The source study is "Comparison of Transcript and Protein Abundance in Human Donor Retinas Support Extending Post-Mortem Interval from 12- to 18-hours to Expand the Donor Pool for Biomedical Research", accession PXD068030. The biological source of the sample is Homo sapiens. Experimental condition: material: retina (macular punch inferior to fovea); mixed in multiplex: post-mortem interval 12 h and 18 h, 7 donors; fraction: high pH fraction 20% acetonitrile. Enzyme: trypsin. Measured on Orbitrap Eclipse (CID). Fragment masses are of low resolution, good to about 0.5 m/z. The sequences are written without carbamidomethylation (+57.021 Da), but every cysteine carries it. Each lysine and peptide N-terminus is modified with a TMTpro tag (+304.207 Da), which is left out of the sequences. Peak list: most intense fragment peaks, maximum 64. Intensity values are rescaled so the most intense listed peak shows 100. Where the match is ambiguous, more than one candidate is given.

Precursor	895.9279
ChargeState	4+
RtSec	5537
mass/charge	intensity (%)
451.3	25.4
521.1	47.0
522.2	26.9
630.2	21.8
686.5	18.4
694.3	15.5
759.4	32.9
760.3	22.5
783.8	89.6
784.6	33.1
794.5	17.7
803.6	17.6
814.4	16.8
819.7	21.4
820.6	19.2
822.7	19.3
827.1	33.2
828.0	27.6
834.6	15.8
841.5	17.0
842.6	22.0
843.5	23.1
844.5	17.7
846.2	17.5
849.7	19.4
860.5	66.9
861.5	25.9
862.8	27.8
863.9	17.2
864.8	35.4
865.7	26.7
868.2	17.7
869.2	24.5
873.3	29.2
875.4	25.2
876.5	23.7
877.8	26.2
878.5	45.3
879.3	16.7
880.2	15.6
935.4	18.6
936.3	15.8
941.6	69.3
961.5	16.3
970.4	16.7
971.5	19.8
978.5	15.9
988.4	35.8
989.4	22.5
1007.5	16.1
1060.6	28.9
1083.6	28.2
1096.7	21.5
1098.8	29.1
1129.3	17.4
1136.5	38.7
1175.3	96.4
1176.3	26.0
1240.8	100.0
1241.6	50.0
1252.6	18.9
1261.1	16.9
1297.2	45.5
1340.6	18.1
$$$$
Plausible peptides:
#1 IIDEEGVESINDMFHEN[+0.9840]AMLQTENNNLR	low
#2 IIDEEGVESIN[+0.9840]DMFHENAMLQTENNNLR	very low
Neutral mass: 3579.682 Da
Assigned peaks, assuming the first: {"1240.8": "b19(2+)", "1175.3": "b18(2+)", "860.5": "y7", "1297.2": "b20(2+)", "988.4": "y8", "759.4": "y6", "1060.6": "b7", "1083.6": "y9-H2O", "861.5": "y7 iso1", "989.4": "y8 iso1", "630.2": "y5", "1096.7": "y18(2+)", "971.5": "y8-NH3", "1261.1": "y21(2+)", "970.4": "y8-H2O", "961.5": "b6"}